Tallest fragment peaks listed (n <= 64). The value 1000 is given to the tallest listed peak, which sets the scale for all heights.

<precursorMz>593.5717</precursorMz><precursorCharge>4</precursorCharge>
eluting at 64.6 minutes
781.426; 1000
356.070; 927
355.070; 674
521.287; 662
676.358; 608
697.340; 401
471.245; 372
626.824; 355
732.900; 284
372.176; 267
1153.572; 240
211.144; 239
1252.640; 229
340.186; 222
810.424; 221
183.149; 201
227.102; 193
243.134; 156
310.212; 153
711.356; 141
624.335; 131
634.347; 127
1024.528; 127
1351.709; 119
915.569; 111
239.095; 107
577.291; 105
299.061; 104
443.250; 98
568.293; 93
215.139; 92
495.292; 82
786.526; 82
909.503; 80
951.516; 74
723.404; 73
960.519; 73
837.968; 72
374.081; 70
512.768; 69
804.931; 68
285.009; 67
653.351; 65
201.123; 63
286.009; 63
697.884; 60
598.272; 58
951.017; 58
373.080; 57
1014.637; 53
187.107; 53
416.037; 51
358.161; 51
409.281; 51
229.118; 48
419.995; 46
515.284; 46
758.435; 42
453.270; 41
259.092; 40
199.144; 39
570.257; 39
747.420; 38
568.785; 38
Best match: IEEVPELPLVVEDK(cm)VEGYKK
Confidence: 75%
Alternative assignments: something else (confidence 25%)
Observed mass: 2370.258 Da
Annotation: internal-LP-CO at 183.149 | internal-VV at 199.144 | internal-EV-CO at 201.123 | internal-LP at 211.144 | a(2) at 215.139 | internal-PE at 227.102 | internal-EV at 229.118 | b(2) at 243.134 | internal-EE at 259.092 | internal-PLV at 310.212 | internal-PEL at 340.186 | internal-EEV at 358.161 | b(3) at 372.176 | internal-PLVV at 409.281 | a(4) at 443.250 | internal-ELPL at 453.270 | b(4) at 471.245 | y(4) at 495.292 | y(8) 2+ at 512.768 | y(13) 3+ at 521.287 | b(5) at 568.293 | y(9) 2+ at 577.291 | y(5) at 624.335 | y(10) 2+ at 626.824 | y(16) 3+ at 634.347 | internal-PLVVED at 653.351 | y(11) 2+ at 676.358 | b(6) at 697.340 | y(6) at 723.404 | y(12) 2+ at 732.900 | y(13) 2+ at 781.426 | b(7) at 810.424 | y(14) 2+ at 837.968 | y(7) at 909.503 | y(16) 2+ at 951.017 | y(16) 2+ iso1 at 951.516 | y(8) at 1024.528 | y(9) at 1153.572 | y(10) at 1252.640 | y(11) at 1351.709

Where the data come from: Sample origin: Homo sapiens. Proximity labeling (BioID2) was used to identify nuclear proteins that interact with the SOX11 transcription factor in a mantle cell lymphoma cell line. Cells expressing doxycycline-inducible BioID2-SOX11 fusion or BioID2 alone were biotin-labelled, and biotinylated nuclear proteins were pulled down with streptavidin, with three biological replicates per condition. The sample: strain: JVM2; material: nuclear protein extract; genotype: BioID2-SOX11 fusion; treatment: doxycycline 0.1 ug/mL and biotin 50 uM; time: 24 h; extract: streptavidin pull-down of biotinylated proteins. The peptides result from digestion with trypsin. The peptide ions were fragmented by HCD; the mass spectrometer was Orbitrap Fusion Lumos.